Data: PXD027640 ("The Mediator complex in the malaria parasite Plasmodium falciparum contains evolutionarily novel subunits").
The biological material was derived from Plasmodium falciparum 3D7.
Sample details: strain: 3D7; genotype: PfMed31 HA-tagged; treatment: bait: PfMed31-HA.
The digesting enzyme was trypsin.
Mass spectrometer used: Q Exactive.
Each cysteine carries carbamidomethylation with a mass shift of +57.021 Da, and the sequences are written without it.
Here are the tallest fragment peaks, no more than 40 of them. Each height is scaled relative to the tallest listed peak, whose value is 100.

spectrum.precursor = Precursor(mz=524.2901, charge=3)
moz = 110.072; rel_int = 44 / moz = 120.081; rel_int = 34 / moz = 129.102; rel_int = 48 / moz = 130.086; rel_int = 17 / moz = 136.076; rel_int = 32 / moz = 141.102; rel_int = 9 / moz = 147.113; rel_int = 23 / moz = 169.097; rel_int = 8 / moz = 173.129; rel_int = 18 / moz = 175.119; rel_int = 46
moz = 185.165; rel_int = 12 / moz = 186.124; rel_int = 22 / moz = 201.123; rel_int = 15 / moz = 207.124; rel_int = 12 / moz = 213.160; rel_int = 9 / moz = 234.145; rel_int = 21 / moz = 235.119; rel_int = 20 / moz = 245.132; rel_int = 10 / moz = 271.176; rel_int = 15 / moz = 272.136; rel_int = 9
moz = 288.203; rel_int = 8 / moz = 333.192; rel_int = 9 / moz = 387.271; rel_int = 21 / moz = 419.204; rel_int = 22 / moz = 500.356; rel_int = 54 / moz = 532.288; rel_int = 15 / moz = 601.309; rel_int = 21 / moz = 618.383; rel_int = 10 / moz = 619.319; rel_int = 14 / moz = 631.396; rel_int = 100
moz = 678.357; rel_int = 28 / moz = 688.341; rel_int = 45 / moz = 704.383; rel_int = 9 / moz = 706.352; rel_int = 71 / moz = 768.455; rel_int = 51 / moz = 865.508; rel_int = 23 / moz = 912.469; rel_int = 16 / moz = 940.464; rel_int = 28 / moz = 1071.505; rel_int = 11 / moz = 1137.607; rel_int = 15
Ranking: {"RDFISSPHMIVIR": 0.99}
PTMs: none; Chemical formula: C70H115N21O18S; Intensity explained: 78%; Backbone bonds with an ion: 11 of 12; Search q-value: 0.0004; Observed mass: 1569.848 Da; Order not fixed by the main ion series: R1-D2
Marked peaks:
  110.072 immonium H
  120.081 immonium F
  173.129 internal-IS-CO
  175.119 y_1+
  185.165 internal-IV-CO
  201.123 internal-IS
  207.124 internal-PH-CO
  213.160 internal-IV
  235.119 internal-PH
  245.132 internal-MI
  271.176 y_2-NH3+
  272.136 b_2+
  288.203 y_2+
  387.271 y_3+
  419.204 b_3+
  500.356 y_4+
  532.288 b_4+
  601.309 b_5-H2O+
  619.319 b_5+
  631.396 y_5+
  678.357 a_6+
  688.341 b_6-H2O+
  706.352 b_6+
  768.455 y_6+
  865.508 y_7+
  912.469 a_8+
  940.464 b_8+
  1071.505 b_9+